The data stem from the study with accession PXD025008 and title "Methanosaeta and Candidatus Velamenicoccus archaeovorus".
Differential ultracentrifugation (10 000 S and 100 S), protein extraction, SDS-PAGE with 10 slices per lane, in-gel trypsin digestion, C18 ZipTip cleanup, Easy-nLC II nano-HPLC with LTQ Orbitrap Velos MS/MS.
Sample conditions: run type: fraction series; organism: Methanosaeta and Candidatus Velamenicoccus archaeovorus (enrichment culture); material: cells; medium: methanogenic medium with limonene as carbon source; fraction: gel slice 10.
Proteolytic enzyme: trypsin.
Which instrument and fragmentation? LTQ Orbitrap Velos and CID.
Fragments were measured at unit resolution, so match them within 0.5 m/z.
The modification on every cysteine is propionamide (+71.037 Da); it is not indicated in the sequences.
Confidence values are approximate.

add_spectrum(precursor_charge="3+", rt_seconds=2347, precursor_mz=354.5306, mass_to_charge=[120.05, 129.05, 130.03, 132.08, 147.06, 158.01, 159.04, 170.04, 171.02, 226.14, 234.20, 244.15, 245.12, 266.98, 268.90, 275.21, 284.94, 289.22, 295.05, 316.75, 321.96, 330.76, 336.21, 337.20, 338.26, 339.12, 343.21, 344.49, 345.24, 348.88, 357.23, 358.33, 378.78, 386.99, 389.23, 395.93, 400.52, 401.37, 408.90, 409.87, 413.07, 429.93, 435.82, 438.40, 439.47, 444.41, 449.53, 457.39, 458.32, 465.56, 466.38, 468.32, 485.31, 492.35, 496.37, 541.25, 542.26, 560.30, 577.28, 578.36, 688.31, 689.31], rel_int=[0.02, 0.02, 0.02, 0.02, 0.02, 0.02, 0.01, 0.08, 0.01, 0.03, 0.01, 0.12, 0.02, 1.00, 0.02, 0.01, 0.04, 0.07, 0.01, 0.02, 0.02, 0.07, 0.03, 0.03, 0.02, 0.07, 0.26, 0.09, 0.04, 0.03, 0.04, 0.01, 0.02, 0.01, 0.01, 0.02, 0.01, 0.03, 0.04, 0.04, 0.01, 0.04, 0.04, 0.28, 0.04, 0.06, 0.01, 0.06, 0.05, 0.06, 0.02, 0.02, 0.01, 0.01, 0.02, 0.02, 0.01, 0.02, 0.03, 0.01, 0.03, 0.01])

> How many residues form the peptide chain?
Peptide length = 8 residues.

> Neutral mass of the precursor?
The calculation (m/z − 1.00728) × 3 returns 1060.570 Da.

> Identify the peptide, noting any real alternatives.
WKDFQLPK
Posterior probability: 0.99

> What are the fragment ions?
244.15 y2 | 357.23 y3 | 438.40 y7^2 | 577.28 b4 | 289.22 b4^2 | 129.05 y1-18 | 226.14 y2-18 | 344.49 b5-18^2 | 358.33 y3 isotope | 578.36 b4 isotope

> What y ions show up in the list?
y2, y3 and y7.